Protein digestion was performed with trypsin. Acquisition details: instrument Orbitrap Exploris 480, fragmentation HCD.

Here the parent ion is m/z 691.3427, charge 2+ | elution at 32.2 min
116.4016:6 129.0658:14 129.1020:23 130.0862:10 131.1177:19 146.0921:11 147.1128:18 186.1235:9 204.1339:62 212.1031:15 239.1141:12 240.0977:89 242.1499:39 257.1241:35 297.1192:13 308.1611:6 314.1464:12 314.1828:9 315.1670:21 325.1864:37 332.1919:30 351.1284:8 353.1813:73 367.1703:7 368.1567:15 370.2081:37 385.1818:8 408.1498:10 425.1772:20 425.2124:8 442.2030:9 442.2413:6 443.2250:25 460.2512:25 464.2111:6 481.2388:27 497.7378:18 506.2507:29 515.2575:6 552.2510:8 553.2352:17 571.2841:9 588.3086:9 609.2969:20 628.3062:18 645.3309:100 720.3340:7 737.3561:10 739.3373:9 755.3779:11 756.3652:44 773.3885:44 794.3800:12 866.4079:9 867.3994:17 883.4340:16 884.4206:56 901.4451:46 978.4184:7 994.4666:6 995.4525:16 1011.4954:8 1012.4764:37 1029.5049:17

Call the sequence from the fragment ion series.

The neutral mass is 1380.671 Da for the 2+ precursor at m/z 691.3427.

y series, C-terminal end first, starting from the mass of water plus a proton (19.018):
y1 147.1128: +128.0950 = K
y2 204.1339: +57.0211 = G
y3 332.1919: +128.0580 = Q
y4 460.2512: +128.0593 = Q
y5 588.3086: +128.0574 = Q
y6 645.3309: +57.0223 = G
y7 773.3885: +128.0576 = Q
y8 901.4451: +128.0566 = Q
y9 1029.5049: +128.0598 = Q
Gap between the last y ion and the whole peptide (MH+): 352.17 = a gap of unknown composition

Series: b; read from: N-terminus; start: a proton (1.007):
b ion 240.0977: +239.0904 = a gap of unknown composition
b ion 353.1813: +113.0836 = L/I
b ion 481.2388: +128.0575 = Q
b ion 609.2969: +128.0581 = Q
b ion 737.3561: +128.0592 = Q
b ion 794.3800: +57.0239 = G

From these steps alone: [239.0904]LQQQGQQQGK. I and L are not distinguished.

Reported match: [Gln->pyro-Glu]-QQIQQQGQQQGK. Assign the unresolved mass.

- [Gln->pyro-Glu]-QQ: calculated 239.091, observed 239.0904
Peptide mass: 1380.675 Da (calculated).

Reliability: almost certain, 99%
Peak annotations: 129.1020 [y1-H2O], 130.0862 [y1-NH3], 147.1128 [y1], 186.1235 [y2-H2O], 204.1339 [y2], 212.1031 [a2], 240.0977 [b2], 242.1499 [QI internal], 257.1241 [QQ internal], 314.1464 [QQG internal], 314.1828 [y3-H2O], 315.1670 [y3-NH3], 325.1864 [a3], 332.1919 [y3], 353.1813 [b3], 370.2081 [QIQ internal], 385.1818 [QQQ internal], 442.2030 [QQQG internal], 442.2413 [y4-H2O], 443.2250 [y4-NH3], 460.2512 [y4], 464.2111 [b4-NH3], 481.2388 [b4], 515.2575 [y9++], 571.2841 [y5-NH3], 588.3086 [y5], 609.2969 [b5], 628.3062 [y6-NH3], 645.3309 [y6], 720.3340 [b6-NH3], 737.3561 [b6], 756.3652 [y7-NH3], 773.3885 [y7], 794.3800 [b7], 884.4206 [y8-NH3], 901.4451 [y8], 1012.4764 [y9-NH3], 1029.5049 [y9]